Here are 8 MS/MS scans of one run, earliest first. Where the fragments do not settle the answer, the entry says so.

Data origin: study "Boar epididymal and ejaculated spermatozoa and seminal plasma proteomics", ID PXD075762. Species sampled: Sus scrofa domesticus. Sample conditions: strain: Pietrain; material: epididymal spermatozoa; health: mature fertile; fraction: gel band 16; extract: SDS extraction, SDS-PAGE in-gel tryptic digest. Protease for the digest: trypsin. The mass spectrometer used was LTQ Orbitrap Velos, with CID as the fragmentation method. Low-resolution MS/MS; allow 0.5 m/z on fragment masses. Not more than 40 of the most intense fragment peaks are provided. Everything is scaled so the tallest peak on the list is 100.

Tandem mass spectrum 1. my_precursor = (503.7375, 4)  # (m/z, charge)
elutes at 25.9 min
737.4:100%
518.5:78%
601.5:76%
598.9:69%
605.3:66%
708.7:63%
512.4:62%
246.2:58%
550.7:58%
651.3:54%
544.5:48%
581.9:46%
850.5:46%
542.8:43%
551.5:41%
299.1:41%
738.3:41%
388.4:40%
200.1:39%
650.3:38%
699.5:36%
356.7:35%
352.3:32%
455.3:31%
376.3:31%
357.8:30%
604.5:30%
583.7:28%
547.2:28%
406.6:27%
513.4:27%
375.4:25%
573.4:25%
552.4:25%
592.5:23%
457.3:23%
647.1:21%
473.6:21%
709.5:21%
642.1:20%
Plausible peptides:
  AKYPHDVVN(+0.98)HLSC(+57.02)DEAR | 95%
Formula: C85H130N26O29S
Precursor error: -0.4 ppm
Ions assigned: 246.2 is y2 | 375.4 is y3 | 650.3 is y5 | 737.4 is y6 | 850.5 is y7 | 601.5 is y10 2+ | 651.3 is y11 2+ | 708.7 is y12 2+ | 518.5 is y13 3+ | 550.7 is y14 3+ | 605.3 is y15 3+ | 200.1 is b2 | 356.7 is b6 2+ | 406.6 is b7 2+ | 581.9 is b10 2+ | 592.5 is y10-H2O 2+ | 738.3 is y6 isotope

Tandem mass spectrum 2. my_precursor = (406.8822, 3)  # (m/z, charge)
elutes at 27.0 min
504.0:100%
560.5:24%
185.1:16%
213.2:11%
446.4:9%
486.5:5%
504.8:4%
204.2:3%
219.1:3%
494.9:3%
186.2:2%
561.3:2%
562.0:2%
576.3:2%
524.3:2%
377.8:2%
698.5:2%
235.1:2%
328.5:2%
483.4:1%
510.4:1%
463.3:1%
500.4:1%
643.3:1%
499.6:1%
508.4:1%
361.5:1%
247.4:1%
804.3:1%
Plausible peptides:
  VLDSLDRTN(+0.98)GK | 98%
Formula: C50H87N15O20
Precursor error: -0.3 ppm
Ions assigned: 204.2 is y2 | 446.4 is y8 2+ | 504.0 is y9 2+ | 560.5 is y10 2+ | 213.2 is b2 | 494.9 is y9-H2O 2+ | 185.1 is a2

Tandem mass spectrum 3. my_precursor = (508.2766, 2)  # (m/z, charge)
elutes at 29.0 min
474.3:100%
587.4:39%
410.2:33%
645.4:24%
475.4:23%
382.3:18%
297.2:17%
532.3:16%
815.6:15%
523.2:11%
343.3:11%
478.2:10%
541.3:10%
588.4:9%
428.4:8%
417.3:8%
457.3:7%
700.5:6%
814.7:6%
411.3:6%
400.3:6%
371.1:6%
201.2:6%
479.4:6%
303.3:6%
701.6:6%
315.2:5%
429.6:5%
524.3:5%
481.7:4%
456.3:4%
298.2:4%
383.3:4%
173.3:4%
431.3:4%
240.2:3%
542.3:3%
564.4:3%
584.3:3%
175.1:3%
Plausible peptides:
  EANLLGNQR isolated at M+1 | 90%
Formula: C41H71N15O15
Ions assigned: 175.1 is y1 | 303.3 is y2 | 417.3 is y3 | 474.3 is y4 | 587.4 is y5 | 700.5 is y6 | 814.7 is y7 | 201.2 is b2 | 315.2 is b3 | 428.4 is b4 | 541.3 is b5 | 456.3 is y4-H2O | 457.3 is y4-NH3 | 297.2 is b3-H2O | 410.2 is b4-H2O | 523.2 is b5-H2O | 173.3 is a2 | 475.4 is y4 isotope | 542.3 is b5 isotope | 588.4 is y5 isotope

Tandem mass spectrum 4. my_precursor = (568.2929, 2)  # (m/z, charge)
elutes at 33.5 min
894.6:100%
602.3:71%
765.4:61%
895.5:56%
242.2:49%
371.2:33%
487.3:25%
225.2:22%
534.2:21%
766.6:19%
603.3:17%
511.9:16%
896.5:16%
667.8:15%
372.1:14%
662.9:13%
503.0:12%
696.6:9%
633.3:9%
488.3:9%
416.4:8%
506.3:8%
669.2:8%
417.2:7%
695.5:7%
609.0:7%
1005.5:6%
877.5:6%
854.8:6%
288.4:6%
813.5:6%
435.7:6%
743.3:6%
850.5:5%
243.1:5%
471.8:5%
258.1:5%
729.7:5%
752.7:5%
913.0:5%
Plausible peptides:
  LQEYN(+0.98)AQLR | 70%
  LQEYNAQ(+0.98)LR | 25%
The fragments leave the site open.
Ions assigned (top candidate): 288.4 is y2 | 416.4 is y3 | 487.3 is y4 | 602.3 is y5 | 765.4 is y6 | 894.6 is y7 | 511.9 is y8 2+ | 242.2 is b2 | 371.2 is b3 | 534.2 is b4 | 877.5 is y7-NH3 | 1005.5 is y8-NH3 | 503.0 is y8-H2O 2+ | 225.2 is b2-NH3 | 506.3 is a4 | 488.3 is y4 isotope | 603.3 is y5 isotope | 766.6 is y6 isotope | 895.5 is y7 isotope

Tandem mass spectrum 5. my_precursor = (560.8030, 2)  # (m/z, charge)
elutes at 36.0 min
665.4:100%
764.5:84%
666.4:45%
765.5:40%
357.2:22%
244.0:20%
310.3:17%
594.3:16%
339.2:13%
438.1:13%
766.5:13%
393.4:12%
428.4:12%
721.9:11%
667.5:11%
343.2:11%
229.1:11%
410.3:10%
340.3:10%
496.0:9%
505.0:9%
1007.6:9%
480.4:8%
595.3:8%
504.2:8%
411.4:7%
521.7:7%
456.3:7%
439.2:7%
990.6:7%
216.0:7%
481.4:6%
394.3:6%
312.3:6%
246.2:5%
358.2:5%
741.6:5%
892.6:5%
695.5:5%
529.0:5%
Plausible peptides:
  LN(+0.98)QVANAVYK | 99%
Formula: C50H81N13O16
Precursor error: -0.9 ppm
Ions assigned: 310.3 is y2 | 480.4 is y4 | 594.3 is y5 | 665.4 is y6 | 764.5 is y7 | 892.6 is y8 | 1007.6 is y9 | 229.1 is b2 | 357.2 is b3 | 456.3 is b4 | 990.6 is y9-NH3 | 339.2 is b3-H2O | 695.5 is b7-NH3 | 428.4 is a4 | 358.2 is b3 isotope | 595.3 is y5 isotope | 666.4 is y6 isotope | 765.5 is y7 isotope

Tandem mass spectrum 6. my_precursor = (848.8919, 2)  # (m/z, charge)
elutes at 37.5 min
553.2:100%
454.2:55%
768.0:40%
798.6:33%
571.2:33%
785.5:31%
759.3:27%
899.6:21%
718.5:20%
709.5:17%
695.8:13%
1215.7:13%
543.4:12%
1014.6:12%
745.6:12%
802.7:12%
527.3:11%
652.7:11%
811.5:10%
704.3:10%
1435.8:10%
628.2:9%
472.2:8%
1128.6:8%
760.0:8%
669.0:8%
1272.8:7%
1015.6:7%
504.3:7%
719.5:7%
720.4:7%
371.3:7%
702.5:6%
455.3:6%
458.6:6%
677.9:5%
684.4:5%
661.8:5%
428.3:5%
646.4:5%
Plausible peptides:
  GIAGREDVTDNSGYVSG | 99%
Formula: C69H109N21O29
Precursor error: -0.4 ppm
Ions assigned: 899.6 is b9 | 1014.6 is b10 | 1128.6 is b11 | 1215.7 is b12 | 1272.8 is b13 | 1435.8 is b14 | 718.5 is b14 2+ | 768.0 is b15 2+ | 802.7 is b16-H2O 2+ | 798.6 is b8 or y8 | 811.5 is b16 2+ or y16-H2O 2+ | 1015.6 is b10 isotope

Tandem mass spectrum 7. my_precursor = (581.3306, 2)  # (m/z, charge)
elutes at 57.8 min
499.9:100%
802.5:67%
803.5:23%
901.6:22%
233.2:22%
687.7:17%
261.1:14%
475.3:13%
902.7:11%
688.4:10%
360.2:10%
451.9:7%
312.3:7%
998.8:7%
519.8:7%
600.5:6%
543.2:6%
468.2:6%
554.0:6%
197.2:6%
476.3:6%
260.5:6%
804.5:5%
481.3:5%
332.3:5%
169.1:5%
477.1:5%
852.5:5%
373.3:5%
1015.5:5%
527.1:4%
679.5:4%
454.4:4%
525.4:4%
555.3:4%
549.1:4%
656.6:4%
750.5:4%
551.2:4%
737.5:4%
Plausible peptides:
  YPVN(+0.98)SINILK | 90%
  YPVNSIN(+0.98)ILK | 10%
The fragments leave the site open.
Formula: C54H88N12O16
Precursor error: +2.2 ppm
Ions assigned (top candidate): 260.5 is y2 | 373.3 is y3 | 600.5 is y5 | 687.7 is y6 | 802.5 is y7 | 901.6 is y8 | 499.9 is y9 2+ | 261.1 is b2 | 360.2 is b3 | 475.3 is b4 | 1015.5 is b9 | 233.2 is a2 | 332.3 is a3 | 803.5 is y7 isotope

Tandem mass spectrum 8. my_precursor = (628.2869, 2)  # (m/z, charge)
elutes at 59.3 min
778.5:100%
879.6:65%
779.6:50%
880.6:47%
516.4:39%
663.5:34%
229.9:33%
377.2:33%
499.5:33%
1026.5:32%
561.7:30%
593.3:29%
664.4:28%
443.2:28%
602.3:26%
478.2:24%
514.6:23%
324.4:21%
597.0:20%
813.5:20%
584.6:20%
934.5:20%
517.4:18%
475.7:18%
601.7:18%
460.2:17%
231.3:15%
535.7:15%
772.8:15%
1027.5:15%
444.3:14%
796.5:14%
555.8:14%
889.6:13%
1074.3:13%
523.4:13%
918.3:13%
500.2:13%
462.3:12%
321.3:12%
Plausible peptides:
  N(+0.98)NFTDFNNIR | 65%
  NN(+0.98)FTDFNNIR | 30%
The fragments leave the site open.
Ions assigned (top candidate): 516.4 is y4 | 663.5 is y5 | 778.5 is y6 | 879.6 is y7 | 1026.5 is y8 | 377.2 is b3 | 478.2 is b4 | 593.3 is b5 | 460.2 is b4-H2O | 779.6 is y6 isotope | 1027.5 is y8 isotope